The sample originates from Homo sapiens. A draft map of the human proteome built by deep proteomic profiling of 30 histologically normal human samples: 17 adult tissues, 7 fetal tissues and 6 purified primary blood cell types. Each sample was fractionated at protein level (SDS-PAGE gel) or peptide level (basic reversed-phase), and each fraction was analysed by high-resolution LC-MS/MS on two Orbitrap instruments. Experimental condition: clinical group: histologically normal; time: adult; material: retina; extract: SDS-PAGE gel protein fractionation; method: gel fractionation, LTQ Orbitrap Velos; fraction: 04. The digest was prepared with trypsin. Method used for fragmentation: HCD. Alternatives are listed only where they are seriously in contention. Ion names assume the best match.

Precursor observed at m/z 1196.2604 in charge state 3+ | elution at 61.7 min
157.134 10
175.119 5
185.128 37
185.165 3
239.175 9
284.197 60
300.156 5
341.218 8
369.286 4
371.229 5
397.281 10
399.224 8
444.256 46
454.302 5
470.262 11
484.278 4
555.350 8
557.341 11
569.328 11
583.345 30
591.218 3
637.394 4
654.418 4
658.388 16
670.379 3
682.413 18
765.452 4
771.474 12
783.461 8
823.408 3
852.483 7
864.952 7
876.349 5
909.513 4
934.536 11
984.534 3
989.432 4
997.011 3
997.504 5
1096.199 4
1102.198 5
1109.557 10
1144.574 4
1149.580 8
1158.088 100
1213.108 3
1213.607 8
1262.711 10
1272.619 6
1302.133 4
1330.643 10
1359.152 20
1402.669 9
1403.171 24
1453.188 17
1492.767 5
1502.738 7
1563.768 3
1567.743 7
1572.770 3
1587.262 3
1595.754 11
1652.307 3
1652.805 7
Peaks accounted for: 175.119 = y1+ +R; 444.256 = y4+ +PTA; 557.341 = y5+ +I; 658.388 = y6+ +T; 771.474 = y7+ +L; 934.536 = y8+ +Y; 1262.711 = y11+ +TNL; 1492.767 = y13+ +DD; 864.952 = y15++ +HV; 997.011 = y17++ +TY; 1109.557 = y19++ +PQ; 1158.088 = y20++ +P; 1302.133 = y22++ +C[Carbamidomethyl]Q; 1330.643 = y23++ +G; 1359.152 = y24++ +G; 1402.669 = y25++ +S; 1453.188 = y26++ +T; 1502.738 = y27++ +V; 1595.754 = y29++ +GE; 1652.307 = y30++ +I; 185.128 = b2+ +AL; 284.197 = b3+ +V; 397.281 = b4+ +I; 454.302 = b5+ +G; 583.345 = b6+ +E; 682.413 = b7+ +V; 783.461 = b8+ +T; 984.534 = b11+ +SGG; 1144.574 = b12+ +C[Carbamidomethyl]; 1272.619 = b13+ +Q; 1149.580 = y20-NH3++; 1213.108 = y21-H2O++; 1213.607 = y21-NH3++; 765.452 = b8-H2O+; 852.483 = b9-H2O+; 909.513 = b10-H2O+; 1563.768 = b29-NH3++; 157.134 = a2+; 369.286 = a4+; 555.350 = a6+; 654.418 = a7+; 300.156 = internal IGE; 399.224 = internal VIGE; 1403.171 = y25++ iso1; 1652.805 = y30++ iso1
Top candidate: ALVIGEVTSGGC[Carbamidomethyl]QPPQTYHVDDTNLYLTIPTAR (prob. 0.99)
Formula: C157H248N42O52S
Calculated mass: 3585.7773 Da
Precursor error: -5.0 ppm
From protein: Retinol-binding protein 3 (RBP3, P10745)
Location: 1164-1196
Precursor neutral mass: 3585.759 Da
Stretches of unproven order: A1-L2, P15-Q16, T17-Y18, H19-V20, T23-L25, P30-A32